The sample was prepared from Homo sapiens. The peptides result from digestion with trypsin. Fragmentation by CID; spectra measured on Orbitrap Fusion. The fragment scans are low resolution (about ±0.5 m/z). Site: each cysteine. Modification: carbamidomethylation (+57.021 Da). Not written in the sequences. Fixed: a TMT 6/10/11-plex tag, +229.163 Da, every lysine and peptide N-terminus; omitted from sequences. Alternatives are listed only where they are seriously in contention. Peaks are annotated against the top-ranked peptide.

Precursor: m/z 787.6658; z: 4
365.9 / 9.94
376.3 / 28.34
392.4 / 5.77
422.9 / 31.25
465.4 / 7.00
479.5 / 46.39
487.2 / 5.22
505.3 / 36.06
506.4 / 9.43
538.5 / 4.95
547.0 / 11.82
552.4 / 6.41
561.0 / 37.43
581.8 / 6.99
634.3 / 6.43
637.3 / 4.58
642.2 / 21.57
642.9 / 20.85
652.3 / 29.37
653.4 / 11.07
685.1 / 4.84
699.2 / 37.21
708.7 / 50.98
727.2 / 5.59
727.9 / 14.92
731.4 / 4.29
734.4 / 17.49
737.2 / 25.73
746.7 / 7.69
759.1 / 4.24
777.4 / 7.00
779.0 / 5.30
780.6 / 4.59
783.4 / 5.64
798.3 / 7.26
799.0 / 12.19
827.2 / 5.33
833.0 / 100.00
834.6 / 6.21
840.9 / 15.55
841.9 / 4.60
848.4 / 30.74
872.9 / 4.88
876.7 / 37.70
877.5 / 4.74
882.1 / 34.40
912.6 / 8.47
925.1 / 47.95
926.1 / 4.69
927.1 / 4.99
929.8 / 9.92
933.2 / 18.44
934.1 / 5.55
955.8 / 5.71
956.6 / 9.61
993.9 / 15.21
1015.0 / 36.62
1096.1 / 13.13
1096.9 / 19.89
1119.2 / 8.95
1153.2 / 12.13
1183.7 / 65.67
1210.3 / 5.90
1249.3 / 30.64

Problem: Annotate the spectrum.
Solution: y1 at 376.3, y2 at 505.3, y3 at 652.3, y4 at 783.4, y4++ at 392.4, y5 at 912.6, y7++ at 581.8, y11++ at 840.9, y12++ at 876.7, y13++ at 933.2, y14++ at 1015.0, y15++ at 1096.1, b4++ at 365.9, b5++ at 422.9, b6++ at 479.5, b8++ at 642.2, b9++ at 699.2, b10++ at 734.4, b11++ at 798.3, b12++ at 848.4, b13++ at 929.8, b14++ at 993.9, b15+++ at 708.7, b18+++ at 833.0, b19+++ at 882.1, b20+++ at 925.1, y2-H2O at 487.2, y3-H2O at 634.3, b7++ or y11+++ at 561.0, y2 13C at 506.4, y3 13C at 653.4

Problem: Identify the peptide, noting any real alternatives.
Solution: VYTHNLYYLAQVYQHLEMFEK (firm)

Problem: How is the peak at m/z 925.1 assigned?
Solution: The peak at m/z 925.1 is b20+++: the first 20 residues (VYTHNLYYLAQVYQHLEMFE), charge 3+.